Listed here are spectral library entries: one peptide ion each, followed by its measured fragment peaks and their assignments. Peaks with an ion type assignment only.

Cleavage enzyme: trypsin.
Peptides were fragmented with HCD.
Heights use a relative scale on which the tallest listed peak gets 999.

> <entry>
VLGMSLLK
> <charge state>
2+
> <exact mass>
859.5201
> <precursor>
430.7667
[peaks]
- m=761.458 h=321 (y7)
- m=648.376 h=813 (y6)
- m=460.315 h=92 (y4)
- m=389.186 h=148 (internal LGMS)
- m=373.284 h=88 (y3)
- m=276.102 h=216 (internal GMS)
- m=260.198 h=342 (y2)
- m=258.092 h=120 (internal GMS-H2O)
- m=242.189 h=79 (a3)
- m=213.160 h=199 (b2)
- m=185.165 h=999 (a2)
- m=147.113 h=428 (y1)
- m=130.086 h=247 (y1-NH3)
- m=129.103 h=468 (y1-H2O)
Reliability: near certain

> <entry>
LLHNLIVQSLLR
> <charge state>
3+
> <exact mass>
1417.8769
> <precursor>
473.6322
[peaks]
- m=715.449 h=547 (y6)
- m=704.448 h=353 (b6)
- m=698.429 h=82 (y6-NH3)
- m=676.451 h=62 (a6)
- m=616.379 h=999 (y5)
- m=599.353 h=327 (y5-NH3)
- m=598.370 h=168 (y5-H2O)
- m=591.363 h=870 (b5)
- m=574.334 h=74 (b5-NH3)
- m=563.369 h=216 (a5)
- m=488.321 h=938 (y4)
- m=478.278 h=655 (b4)
- m=450.284 h=129 (a4)
- m=401.289 h=200 (y3)
- m=365.193 h=210 (internal LHN)
- m=364.238 h=199 (b3)
- m=341.218 h=55 (internal NLI)
- m=299.688 h=134 (y5-H2O^2+)
- m=288.204 h=212 (y2)
- m=271.177 h=154 (y2-NH3)
- m=227.176 h=57 (b2)
- m=199.182 h=96 (a2)
- m=175.120 h=526 (y1)
- m=158.093 h=74 (y1-NH3)
- m=110.071 h=310 (immonium H)
Reliability: near certain

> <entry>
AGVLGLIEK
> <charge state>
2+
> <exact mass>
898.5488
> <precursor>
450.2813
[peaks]
- m=828.526 h=161 (y8)
- m=771.499 h=78 (y7)
- m=672.430 h=999 (y6)
- m=559.345 h=893 (y5)
- m=502.325 h=73 (y4)
- m=413.244 h=126 (internal GLIE)
- m=397.285 h=74 (internal LGLI)
- m=389.240 h=340 (y3)
- m=284.197 h=409 (internal LGL)
- m=276.156 h=495 (y2)
- m=270.183 h=65 (internal GVL)
- m=258.145 h=428 (y2-H2O)
- m=228.135 h=470 (b3)
- m=200.140 h=112 (a3)
- m=147.113 h=439 (y1)
- m=130.087 h=252 (y1-NH3)
- m=129.103 h=642 (y1-H2O)
- m=129.066 h=252 (b2)
Reliability: near certain

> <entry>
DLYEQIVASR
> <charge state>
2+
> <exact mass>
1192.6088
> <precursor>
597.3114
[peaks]
- m=965.507 h=218 (y8)
- m=948.495 h=15 (y8-H2O iso1)
- m=947.495 h=14 (y8-H2O)
- m=802.444 h=316 (y7)
- m=785.421 h=32 (y7-NH3)
- m=784.434 h=45 (y7-H2O)
- m=673.400 h=280 (y6)
- m=656.377 h=61 (y6-NH3)
- m=655.394 h=22 (y6-H2O)
- m=545.342 h=170 (y5)
- m=521.223 h=18 (b4)
- m=432.258 h=176 (y4)
- m=421.173 h=51 (internal YEQ)
- m=415.233 h=16 (y4-NH3)
- m=392.183 h=36 (b3)
- m=333.189 h=111 (y3)
- m=328.199 h=21 (y6-H2O^2+)
- m=316.163 h=14 (y3-NH3)
- m=293.114 h=95 (internal YE)
- m=265.119 h=69 (internal YE-CO)
- m=262.152 h=45 (y2)
- m=245.126 h=20 (y2-NH3)
- m=229.119 h=155 (b2)
- m=201.124 h=429 (a2)
- m=175.119 h=78 (y1)
- m=158.092 h=14 (y1-NH3)
- m=136.076 h=999 (immonium Y)
Reliability: near certain

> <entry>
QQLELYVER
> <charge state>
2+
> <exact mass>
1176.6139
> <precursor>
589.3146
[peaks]
- m=1032.548 h=76 (y8-NH3)
- m=921.507 h=999 (y7)
- m=808.422 h=747 (y6)
- m=790.404 h=286 (y6-H2O)
- m=679.380 h=890 (y5)
- m=580.311 h=660 (parent-H2O^2+)
- m=566.295 h=685 (y4)
- m=482.225 h=112 (b4-NH3)
- m=481.245 h=77 (b4-H2O)
- m=403.232 h=249 (y3)
- m=386.207 h=71 (y3-NH3)
- m=353.183 h=300 (b3-NH3)
- m=352.201 h=81 (b3-H2O)
- m=304.164 h=179 (y2)
- m=287.139 h=90 (y2-NH3)
- m=257.124 h=141 (b2)
- m=243.135 h=320 (internal LE)
- m=240.098 h=483 (b2-NH3)
- m=239.115 h=443 (b2-H2O)
- m=229.117 h=119 (internal VE)
- m=215.139 h=210 (internal LE-CO)
- m=201.124 h=152 (internal VE-CO)
- m=175.119 h=942 (y1)
- m=158.092 h=101 (y1-NH3)
- m=136.076 h=516 (immonium Y)
Reliability: near certain

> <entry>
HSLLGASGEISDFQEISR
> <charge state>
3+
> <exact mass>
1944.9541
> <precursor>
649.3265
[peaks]
- m=1167.568 h=80 (b12)
- m=1094.551 h=215 (y9)
- m=981.466 h=999 (y8)
- m=965.505 h=76 (b10)
- m=964.459 h=85 (y8-H2O iso1)
- m=963.461 h=83 (y8-H2O)
- m=894.434 h=388 (y7)
- m=852.423 h=809 (b9)
- m=834.416 h=116 (b9-H2O)
- m=824.432 h=123 (a9)
- m=779.407 h=424 (y6)
- m=723.382 h=270 (b8)
- m=705.371 h=127 (b8-H2O)
- m=666.359 h=139 (b7)
- m=632.339 h=300 (y5)
- m=615.314 h=78 (y5-NH3)
- m=579.329 h=246 (b6)
- m=561.318 h=71 (b6-H2O)
- m=551.331 h=51 (a6)
- m=508.290 h=159 (b5)
- m=504.279 h=282 (y4)
- m=451.267 h=149 (b4)
- m=387.187 h=60 (internal SGEI)
- m=375.238 h=176 (y3)
- m=353.186 h=72 (b8-H2O^2+)
- m=338.184 h=127 (b3)
- m=324.677 h=127 (b7-H2O^2+)
- m=276.134 h=59 (internal FQ)
- m=274.104 h=180 (internal SGE)
- m=262.152 h=199 (y2)
- m=245.125 h=61 (y2-NH3)
- m=225.099 h=151 (b2)
- m=216.099 h=47 (internal GAS)
- m=203.067 h=55 (internal SD)
- m=201.123 h=106 (internal SL)
- m=187.072 h=179 (internal GE)
- m=175.119 h=295 (y1)
- m=173.128 h=62 (internal SL-CO)
- m=171.114 h=49 (internal LG)
- m=145.062 h=49 (internal SG)
- m=143.119 h=65 (internal LG-CO)
- m=120.081 h=809 (immonium F)
- m=110.072 h=414 (immonium H)
Reliability: near certain